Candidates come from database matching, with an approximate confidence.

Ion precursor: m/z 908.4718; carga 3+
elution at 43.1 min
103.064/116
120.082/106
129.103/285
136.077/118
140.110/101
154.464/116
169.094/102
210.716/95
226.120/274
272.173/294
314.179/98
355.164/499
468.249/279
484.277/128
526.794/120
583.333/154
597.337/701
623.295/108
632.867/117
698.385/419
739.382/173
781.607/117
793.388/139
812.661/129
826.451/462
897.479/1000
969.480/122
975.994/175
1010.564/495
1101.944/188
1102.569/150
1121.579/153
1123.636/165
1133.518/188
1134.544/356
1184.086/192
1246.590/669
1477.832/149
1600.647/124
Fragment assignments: imm(F) 120.082; imm(Y) 136.077; int(PQ) 226.120; y2 272.173; int(PQE) 355.164; int(LPQE) 468.249; int(QELI) 484.277; y5 597.337; y6 698.385; y7 826.451; y8 897.479; y9 1010.564; y10 1123.636; b9 1133.518; b10 1246.590
Suggested sequence: MKVSDFDFYLPQELIAQTPVEPR, probable
Share of listed intensity explained: 62% | Backbone bonds with an ion: 9 of 22 | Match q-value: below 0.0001 | From protein: S-adenosylmethionine:tRNA ribosyltransferase-isomerase (queA, A0A8S0WG88) | Residues: 1-23 | Organism: Acididesulfobacillus acetoxydans | Observed mass: 2722.394 Da | Order not shown by the fragments: M1-Y9, P11-E13, P19-E21, P22-R23

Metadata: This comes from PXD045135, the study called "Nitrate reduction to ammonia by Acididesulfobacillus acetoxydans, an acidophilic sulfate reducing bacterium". Derived from Acididesulfobacillus acetoxydans. Sample conditions: strain: DSM 29876; material: cells; medium: anoxic basal medium with glycerol and yeast extract; time: mid-exponential phase; treatment: sulfate as electron acceptor (20 mM sulfate). The sample was digested using trypsin. Instrument: Orbitrap Exploris 480; fragmentation: HCD.